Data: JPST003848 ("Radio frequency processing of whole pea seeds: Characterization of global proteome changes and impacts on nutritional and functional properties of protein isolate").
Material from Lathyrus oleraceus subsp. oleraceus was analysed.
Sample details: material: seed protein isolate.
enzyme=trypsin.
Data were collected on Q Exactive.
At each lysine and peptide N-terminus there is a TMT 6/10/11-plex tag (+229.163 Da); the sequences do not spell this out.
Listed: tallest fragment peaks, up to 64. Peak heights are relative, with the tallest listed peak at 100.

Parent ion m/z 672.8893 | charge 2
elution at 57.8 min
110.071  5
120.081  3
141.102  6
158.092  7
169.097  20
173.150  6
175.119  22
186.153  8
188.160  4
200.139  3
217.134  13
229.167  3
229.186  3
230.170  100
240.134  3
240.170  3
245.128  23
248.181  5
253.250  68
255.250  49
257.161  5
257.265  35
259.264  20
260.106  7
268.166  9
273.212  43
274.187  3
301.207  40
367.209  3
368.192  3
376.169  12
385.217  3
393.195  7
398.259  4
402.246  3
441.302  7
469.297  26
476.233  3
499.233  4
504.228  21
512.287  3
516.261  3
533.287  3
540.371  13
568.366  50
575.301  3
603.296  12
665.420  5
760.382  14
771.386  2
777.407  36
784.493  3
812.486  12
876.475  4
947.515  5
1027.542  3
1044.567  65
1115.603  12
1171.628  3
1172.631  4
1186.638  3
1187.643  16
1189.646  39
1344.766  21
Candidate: APAVPFMQVR
Confidence in the match: firm
Mods: only the fixed ones; Formula: C59[13C]4H102N15[15N]O14S; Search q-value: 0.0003; Protein match: Uncharacterized protein (KIW84_021645, A0A9D4Y8S3); Organism: Pisum sativum; Neutral mass: 1343.764 Da
Peaks accounted for:
175.12 → y1
274.19 → y2
402.25 → y3
533.29 → y4
777.41 → y6
876.48 → y7
947.52 → y8
1044.57 → y9
301.21 → b1
398.26 → b2
469.30 → b3
568.37 → b4
665.42 → b5
812.49 → b6
158.09 → y1-NH3
257.16 → y2-NH3
385.22 → y3-NH3
516.26 → y4-NH3
760.38 → y6-NH3
1027.54 → y9-NH3
273.21 → a1
441.30 → a3
540.37 → a4
784.49 → a6
1344.77 → p
268.17 → PAV internal
376.17 → PFM internal
504.23 → PFMQ internal
512.29 → PAVPF internal
603.30 → PFMQV internal
120.08 → imm(F)
230.17 → intact tag